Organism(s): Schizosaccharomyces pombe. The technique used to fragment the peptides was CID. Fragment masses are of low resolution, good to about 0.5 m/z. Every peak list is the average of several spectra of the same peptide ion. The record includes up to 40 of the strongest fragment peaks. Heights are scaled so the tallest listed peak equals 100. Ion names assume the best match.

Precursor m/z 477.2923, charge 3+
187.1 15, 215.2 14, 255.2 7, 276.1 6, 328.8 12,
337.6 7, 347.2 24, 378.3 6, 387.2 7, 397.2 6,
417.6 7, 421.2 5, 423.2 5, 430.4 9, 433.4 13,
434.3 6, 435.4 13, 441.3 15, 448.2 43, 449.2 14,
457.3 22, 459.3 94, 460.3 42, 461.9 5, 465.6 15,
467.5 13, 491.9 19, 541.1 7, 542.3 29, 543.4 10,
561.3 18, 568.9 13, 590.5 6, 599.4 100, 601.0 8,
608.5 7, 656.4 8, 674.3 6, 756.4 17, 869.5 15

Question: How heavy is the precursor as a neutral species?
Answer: The calculation (m/z − 1.00728) × 3 returns 1428.855 Da.

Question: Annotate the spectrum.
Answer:
* 276.1 = y(2)
* 347.2 = y(3)
* 448.2 = y(4)
* 561.3 = y(5)
* 674.3 = y(6)
* 337.6 = y(6)^2
* 387.2 = y(7)^2
* 608.5 = y(11)^2
* 215.2 = b(2)
* 756.4 = b(7)
* 869.5 = b(8)
* 435.4 = b(8)^2
* 491.9 = b(9)^2
* 542.3 = b(10)^2
* 328.8 = y(6)-18^2
* 378.3 = y(7)-18^2
* 599.4 = y(11)-18^2
* 568.9 = b(11)-18^2
* 187.1 = a(2)
* 449.2 = y(4) 13C

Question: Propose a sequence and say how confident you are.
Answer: TLVETLVLLTATR
Certainty: confident
Could also be: -